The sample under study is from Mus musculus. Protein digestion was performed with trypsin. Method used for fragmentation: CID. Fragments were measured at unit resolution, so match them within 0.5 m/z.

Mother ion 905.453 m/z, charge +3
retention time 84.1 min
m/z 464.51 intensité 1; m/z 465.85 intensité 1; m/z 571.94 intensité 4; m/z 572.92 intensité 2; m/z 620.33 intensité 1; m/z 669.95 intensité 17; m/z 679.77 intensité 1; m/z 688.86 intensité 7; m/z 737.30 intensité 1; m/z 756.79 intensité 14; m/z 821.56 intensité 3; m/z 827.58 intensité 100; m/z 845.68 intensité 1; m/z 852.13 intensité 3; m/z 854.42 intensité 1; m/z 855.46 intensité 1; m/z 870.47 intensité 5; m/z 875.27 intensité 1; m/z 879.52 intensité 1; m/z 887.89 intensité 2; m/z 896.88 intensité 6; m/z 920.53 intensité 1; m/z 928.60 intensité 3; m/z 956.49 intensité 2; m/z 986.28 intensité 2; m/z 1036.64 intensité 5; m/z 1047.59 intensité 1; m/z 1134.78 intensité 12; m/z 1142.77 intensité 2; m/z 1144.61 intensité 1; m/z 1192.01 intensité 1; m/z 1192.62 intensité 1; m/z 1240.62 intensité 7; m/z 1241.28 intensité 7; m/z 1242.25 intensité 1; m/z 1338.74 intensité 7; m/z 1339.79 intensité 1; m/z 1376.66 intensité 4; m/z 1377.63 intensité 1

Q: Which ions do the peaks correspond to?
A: 669.95 y_12^2+; 688.86 b_10^2+; 756.79 y_18^3+; 827.58 y_20^3+; 928.60 y_14^2+; 986.28 y_15^2+; 1036.64 y_16^2+; 1134.78 y_18^2+; 1240.62 y_20^2+; 1338.74 y_12; 1339.79 y_12 iso1; 1376.66 b_10; 1377.63 b_10 iso1

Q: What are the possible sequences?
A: SFPDPVTDC[Carbamidomethyl]K[TMT6plex]PPPPAQEFQTAR
Match confidence: 99%
Also possible: -

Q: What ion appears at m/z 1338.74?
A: You are looking at y_12 at m/z 1338.74, which corresponds to the last 12 residues (PPPPAQEFQTAR), charge 1+.

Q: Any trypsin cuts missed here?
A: Count: 0.